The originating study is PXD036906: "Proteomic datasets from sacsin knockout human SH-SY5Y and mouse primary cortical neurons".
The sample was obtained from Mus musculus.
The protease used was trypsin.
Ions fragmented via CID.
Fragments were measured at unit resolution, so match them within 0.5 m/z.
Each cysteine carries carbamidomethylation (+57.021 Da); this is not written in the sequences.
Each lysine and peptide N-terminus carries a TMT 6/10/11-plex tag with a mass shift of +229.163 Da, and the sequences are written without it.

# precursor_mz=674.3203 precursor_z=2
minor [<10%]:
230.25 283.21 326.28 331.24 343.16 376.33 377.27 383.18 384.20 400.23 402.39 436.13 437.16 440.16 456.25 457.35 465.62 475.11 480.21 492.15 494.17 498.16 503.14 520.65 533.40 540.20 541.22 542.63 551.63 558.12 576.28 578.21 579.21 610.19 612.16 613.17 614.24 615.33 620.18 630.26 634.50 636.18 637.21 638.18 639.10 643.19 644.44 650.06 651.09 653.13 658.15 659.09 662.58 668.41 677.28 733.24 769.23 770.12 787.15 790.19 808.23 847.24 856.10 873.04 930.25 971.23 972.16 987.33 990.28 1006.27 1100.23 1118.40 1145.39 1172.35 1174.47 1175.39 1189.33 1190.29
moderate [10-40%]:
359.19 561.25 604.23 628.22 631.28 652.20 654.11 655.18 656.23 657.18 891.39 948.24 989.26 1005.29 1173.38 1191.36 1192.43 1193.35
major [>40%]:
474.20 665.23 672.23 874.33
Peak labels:
y(3) 343.16
y(4) 400.23
y(5) 457.35
y(6) 558.12
y(8) 672.23
y(9) 787.15
y(10) 874.33
y(11) 989.26
b(1) 359.19
b(2) 474.20
b(3) 561.25
b(5) 733.24
b(6) 790.19
b(7) 891.39
b(8) 948.24
b(9) 1005.29
b(11) 1173.38
y(4)-NH3 383.18
y(5)-NH3 440.16
y(6)-H2O 540.20
y(8)-H2O 654.11
y(8)-NH3 655.18
y(9)-H2O 769.23
b(2)-H2O 456.25
b(8)-H2O 930.25
b(9)-H2O 987.33
a(1) 331.24
precursor-H2O++ 665.23
b(2) isotope 475.11
y(8)-NH3 isotope 656.23
y(9)-H2O isotope 770.12
y(11) isotope 990.28
b(9) isotope 1006.27
b(11) isotope 1174.47
Proposed sequence: EDSDGGTGGPAR [near certain, 99%]
Chemical formula: C50[13C]4H87N16[15N]O23 | Precursor mass error: -0.4 ppm | Bonds covered: 10 of 11 | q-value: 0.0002 | Species: Mus musculus | Observed mass: 1346.626 Da | Order not fixed by the main ion series: P10-A11